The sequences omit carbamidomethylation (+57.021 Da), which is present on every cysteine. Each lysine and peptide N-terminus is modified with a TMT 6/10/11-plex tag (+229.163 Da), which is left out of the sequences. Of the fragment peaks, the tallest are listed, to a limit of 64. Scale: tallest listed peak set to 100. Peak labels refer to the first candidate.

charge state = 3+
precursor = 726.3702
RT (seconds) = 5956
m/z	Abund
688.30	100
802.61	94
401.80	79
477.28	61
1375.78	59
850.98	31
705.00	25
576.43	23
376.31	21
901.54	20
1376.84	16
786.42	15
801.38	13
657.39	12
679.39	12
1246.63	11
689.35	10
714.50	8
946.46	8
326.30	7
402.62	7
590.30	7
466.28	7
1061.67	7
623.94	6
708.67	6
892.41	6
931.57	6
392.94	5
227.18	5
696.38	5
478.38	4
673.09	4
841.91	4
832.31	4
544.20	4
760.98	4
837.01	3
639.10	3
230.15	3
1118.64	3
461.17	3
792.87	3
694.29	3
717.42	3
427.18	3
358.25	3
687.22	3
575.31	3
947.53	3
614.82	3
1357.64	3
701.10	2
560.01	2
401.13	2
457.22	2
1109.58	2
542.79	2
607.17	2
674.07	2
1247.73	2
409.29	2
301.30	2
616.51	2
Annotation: 376.31: y1 +K, 477.28: y2 +T, 576.43: y3 +V, 802.61: y5 +PE, 401.80: y5^2+, 931.57: y6 +E, 466.28: y6^2+, 696.38: y10^2+, 760.98: y11^2+ +E, 544.20: b2 +QW, 657.39: b3 +L, 786.42: b4 +E, 946.46: b5 +C, 1061.67: b6 +D, 1118.64: b7 +G, 560.01: b7^2+, 1246.63: b8 +Q, 623.94: b8^2+, 1375.78: b9 +E, 688.30: b9^2+, 801.38: b11^2+ +PE, 850.98: b12^2+ +V, 614.82: b8-H2O^2+, 1357.64: b9-H2O, 679.39: b9-H2O^2+, 841.91: b12-H2O^2+, 892.41: b13-H2O^2+, 901.54: b13^2+ or y13-H2O^2+, 478.38: y2 M+1, 947.53: b5 M+1, 1247.73: b8 M+1, 1376.84: b9 M+1
Ranking:
1. QWLECDGQEPEVTK	very high, 99%
Formula: C89[13C]8H151N21[15N]2O31S; Calculated monoisotopic mass: 2176.0876 Da; Precursor mass error: +0.5 ppm; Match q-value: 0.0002; Protein's organism: Paratrimastix pyriformis; Measured neutral mass: 2176.089 Da; Order not shown by the fragments: Q1-W2, P10-E11

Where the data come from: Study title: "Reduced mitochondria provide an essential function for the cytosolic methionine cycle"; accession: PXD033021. The sample was sourced from Paratrimastix pyriformis. The sample: material: cells; tmt channels: differential centrifugation subcellular fractions (LOPIT). Digestion protease: trypsin. Instrument and fragmentation method: Orbitrap Fusion, CID. The fragment scans are low resolution (about ±0.5 m/z).